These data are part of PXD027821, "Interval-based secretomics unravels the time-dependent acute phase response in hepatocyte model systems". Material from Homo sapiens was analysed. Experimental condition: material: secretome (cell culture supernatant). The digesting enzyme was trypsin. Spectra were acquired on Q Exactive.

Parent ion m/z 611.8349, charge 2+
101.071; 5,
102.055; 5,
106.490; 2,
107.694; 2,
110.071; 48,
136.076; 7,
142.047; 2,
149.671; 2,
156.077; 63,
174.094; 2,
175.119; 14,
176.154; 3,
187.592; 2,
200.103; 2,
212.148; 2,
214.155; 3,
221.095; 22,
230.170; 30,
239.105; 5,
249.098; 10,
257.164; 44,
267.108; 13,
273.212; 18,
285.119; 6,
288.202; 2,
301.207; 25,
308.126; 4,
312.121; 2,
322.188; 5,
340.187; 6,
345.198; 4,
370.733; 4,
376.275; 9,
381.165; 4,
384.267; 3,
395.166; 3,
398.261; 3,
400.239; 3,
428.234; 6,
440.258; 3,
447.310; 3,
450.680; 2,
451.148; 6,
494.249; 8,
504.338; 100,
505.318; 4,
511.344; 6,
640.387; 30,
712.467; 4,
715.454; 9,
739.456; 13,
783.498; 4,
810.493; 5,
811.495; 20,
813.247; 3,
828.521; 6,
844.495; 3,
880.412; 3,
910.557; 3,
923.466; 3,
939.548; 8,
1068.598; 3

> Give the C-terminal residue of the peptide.
Histidine, i.e. H.

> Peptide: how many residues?
Residues: 9.

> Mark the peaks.
- y1 +H, 156.077
- y2 +E, 285.119
- b1 +(tmt)-A, 301.207
- b2 +P, 398.261
- b3 +L, 511.344
- b4 +E, 640.387
- b5 +V, 739.456
- b6 +A, 810.493
- y2-H2O, 267.108
- y3-H2O, 395.166
- a1, 273.212
- internal PLE, 340.187
- imm. Q, 101.071
- imm. E, 102.055
- imm. H, 110.071
- intact tag, 230.170

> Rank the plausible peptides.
{"(tmt)-APLEVAQEH": "99%"}